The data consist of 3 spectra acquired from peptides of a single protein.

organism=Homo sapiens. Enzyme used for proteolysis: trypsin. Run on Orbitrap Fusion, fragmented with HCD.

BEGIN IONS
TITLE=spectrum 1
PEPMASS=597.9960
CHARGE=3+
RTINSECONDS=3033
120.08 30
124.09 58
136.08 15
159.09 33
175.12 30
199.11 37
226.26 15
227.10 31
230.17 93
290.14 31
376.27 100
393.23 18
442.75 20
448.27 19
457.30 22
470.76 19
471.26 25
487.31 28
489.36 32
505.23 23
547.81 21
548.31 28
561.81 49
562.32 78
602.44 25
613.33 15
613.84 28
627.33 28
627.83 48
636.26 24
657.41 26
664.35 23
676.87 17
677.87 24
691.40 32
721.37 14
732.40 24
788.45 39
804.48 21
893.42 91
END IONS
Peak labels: 376.27 y1 +K(tmt), 489.36 y2 +L, 602.44 y3 +L, 505.23 b2 +(tmt)-DC(cam), 636.26 b3 +M, 230.17 intact tag
Proposed peptides:
* (tmt)-DC(cam)MLTNPELLK(tmt) (prob. 99%)

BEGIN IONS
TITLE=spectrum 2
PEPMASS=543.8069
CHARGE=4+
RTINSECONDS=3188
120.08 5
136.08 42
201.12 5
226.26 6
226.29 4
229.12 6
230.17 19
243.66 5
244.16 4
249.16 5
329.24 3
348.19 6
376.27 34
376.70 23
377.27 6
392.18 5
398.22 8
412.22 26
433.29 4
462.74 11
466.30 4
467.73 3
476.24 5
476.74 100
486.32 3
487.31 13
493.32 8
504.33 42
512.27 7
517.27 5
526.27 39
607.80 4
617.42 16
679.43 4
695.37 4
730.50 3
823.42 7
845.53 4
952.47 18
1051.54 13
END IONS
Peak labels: 376.27 y1 +K(tmt), 504.33 y2 +Q, 617.42 y3 +L, 730.50 y4 +L, 845.53 y5 +D, 329.24 b1 +(tmt)-V, 466.30 b2 +H, 695.37 b5 +GGD, 348.19 b5^2, 376.70 b6^2 +G, 823.42 b7 +A, 412.22 b7^2, 952.47 b8 +E, 476.74 b8^2, 1051.54 b9 +V, 526.27 b9^2, 607.80 b10^2 +Y, 486.32 y2-H2O, 487.31 y2-NH3, 244.16 y2-NH3^2, 467.73 b8-H2O^2, 517.27 b9-H2O^2, 201.12 int EV-CO, 229.12 int EV, 392.18 int EVY, 136.08 immonium Y, 230.17 intact tag
Proposed peptides:
* (tmt)-VHGGDGAEVYIDLLQK(tmt) (prob. 99%)

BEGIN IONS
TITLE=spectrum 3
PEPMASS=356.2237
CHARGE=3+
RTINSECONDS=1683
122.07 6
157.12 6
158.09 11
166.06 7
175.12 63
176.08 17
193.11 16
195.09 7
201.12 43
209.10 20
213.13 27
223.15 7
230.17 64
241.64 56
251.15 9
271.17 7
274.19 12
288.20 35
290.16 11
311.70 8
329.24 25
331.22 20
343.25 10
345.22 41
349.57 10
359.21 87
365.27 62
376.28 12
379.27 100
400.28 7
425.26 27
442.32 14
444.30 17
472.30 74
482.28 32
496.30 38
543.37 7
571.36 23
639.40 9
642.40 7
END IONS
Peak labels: 175.12 y1 +R, 288.20 y2 +L, 425.26 y3 +H, 213.13 y3^2, 496.30 y4 +A, 359.21 b1 +(tmt)-E, 472.30 b2 +L, 571.36 b3 +V, 642.40 b4 +A, 158.09 y1-NH3, 271.17 y2-NH3, 331.22 a1, 444.30 a2, 543.37 a3, 209.10 int AH, 223.15 int HL-CO, 251.15 int HL, 230.17 intact tag
Proposed peptides:
* (tmt)-ELVAHLR (prob. 95%)

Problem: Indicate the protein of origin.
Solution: Gamma-tubulin complex component 2 (TUBGCP2, Q9BSJ2).

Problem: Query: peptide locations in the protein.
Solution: VHGGDGAEVYIDLLQK (19-34), ELVAHLR (508-514), DCMLTNPELLK (736-746).

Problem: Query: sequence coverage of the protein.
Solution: Residues covered: 34; residues in the protein: 902; coverage: 4%.